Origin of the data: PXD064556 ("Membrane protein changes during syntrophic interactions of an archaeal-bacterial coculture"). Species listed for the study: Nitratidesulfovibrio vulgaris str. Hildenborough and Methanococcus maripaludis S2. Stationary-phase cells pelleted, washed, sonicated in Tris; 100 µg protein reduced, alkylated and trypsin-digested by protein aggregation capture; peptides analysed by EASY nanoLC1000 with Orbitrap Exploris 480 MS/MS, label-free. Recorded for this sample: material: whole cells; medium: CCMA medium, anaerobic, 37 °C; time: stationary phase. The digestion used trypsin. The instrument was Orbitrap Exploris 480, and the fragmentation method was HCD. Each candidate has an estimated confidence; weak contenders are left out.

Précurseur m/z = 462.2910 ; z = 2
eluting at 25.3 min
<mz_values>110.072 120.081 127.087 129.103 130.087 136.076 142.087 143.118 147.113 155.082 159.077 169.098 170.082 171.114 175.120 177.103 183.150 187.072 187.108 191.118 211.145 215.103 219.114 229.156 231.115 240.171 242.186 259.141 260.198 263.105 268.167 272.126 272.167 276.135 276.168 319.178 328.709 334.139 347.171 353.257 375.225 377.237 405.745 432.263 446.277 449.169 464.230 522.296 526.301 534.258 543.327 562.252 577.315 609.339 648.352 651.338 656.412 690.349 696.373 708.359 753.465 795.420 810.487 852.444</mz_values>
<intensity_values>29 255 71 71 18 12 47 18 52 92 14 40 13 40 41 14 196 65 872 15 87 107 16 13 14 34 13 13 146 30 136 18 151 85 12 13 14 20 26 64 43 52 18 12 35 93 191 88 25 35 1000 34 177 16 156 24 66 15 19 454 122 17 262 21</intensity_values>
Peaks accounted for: {"y1": 175.120, "y2": 276.168, "y4": 446.277, "y5": 543.327, "y5++": 272.167, "y6": 656.412, "y6++": 328.709, "y7": 753.465, "y7++": 377.237, "y8": 810.487, "y8++": 405.745, "b2": 171.114, "b3": 268.167, "y2-NH3": 259.141, "y5-NH3": 526.301, "a2": 143.118, "a3": 240.171}
Peptide candidates:
#1 IGPLPGITR, 0.99
Modifications: none
Molecular formula: C42H74N12O11
Monoisotopic mass: 922.5600 Da
Error: +8.1 ppm
Share of listed intensity explained: 34%
Source protein: DUF697 domain-containing protein (DVU_2282, Q729R7)
Protein's organism: Nitratidesulfovibrio vulgaris
Observed mass: 922.567 Da
Residues whose order the peaks leave open: G6-I7
Likely interfering peptide: DVGEFDLK/2 at m/z 461.73, with y1 147.113, b2 215.103, y2 260.198, b3 272.126, y3 375.225, y4 522.296, y5 651.338, y6 708.359